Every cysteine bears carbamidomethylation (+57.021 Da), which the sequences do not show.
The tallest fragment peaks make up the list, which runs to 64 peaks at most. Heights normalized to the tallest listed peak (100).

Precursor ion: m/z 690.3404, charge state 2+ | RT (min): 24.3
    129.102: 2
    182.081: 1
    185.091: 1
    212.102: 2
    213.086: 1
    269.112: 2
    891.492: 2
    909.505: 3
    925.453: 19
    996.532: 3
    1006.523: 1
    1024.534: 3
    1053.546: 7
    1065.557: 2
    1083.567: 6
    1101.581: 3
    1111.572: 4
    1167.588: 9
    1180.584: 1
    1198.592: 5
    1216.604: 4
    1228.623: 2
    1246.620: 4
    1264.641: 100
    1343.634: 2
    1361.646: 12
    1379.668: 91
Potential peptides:
* DPNKPRGKMSSY: 99%
Mods: none
Mass error: -0.1 ppm
Cleavages seen: 7 of 11
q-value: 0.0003
Protein: High mobility group protein B2 (HMGB2, P26583)
Measured neutral mass: 1378.666 Da
Stretches of unproven order: P5-M9
Ions assigned:
    129.102: 2 [unassigned]
    182.081: 1 [y1]
    185.091: 1 [a2]
    212.102: 2 [int. PN]
    213.086: 1 [b2]
    269.112: 2 [y2]
    891.492: 2 [unassigned]
    909.505: 3 [unassigned]
    925.453: 19 [y8]
    996.532: 3 [a9]
    1006.523: 1 [b9-H2O]
    1024.534: 3 [b9]
    1053.546: 7 [y9]
    1065.557: 2 [unassigned]
    1083.567: 6 [a10]
    1101.581: 3 [unassigned]
    1111.572: 4 [b10]
    1167.588: 9 [y10]
    1180.584: 1 [b11-H2O]
    1198.592: 5 [b11]
    1216.604: 4 [unassigned]
    1228.623: 2 [unassigned]
    1246.620: 4 [y11-H2O]
    1264.641: 100 [y11]
    1343.634: 2 [unassigned]
    1361.646: 12 [unassigned]
    1379.668: 91 [precursor]

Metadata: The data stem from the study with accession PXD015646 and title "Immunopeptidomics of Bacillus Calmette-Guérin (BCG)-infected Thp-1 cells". The sample: organism: Homo sapiens infected with Mycobacterium bovis BCG; strain: THP-1; material: macrophage-like cells (PMA-differentiated); treatment: infection with BCG-GFP; extract: HLA class I-bound peptides (W6/32 immunoprecipitation); fraction: pooled odd HPLC fractions. Protease treatment was omitted before the peptides were measured. Mass spectrometer: Orbitrap Fusion Lumos.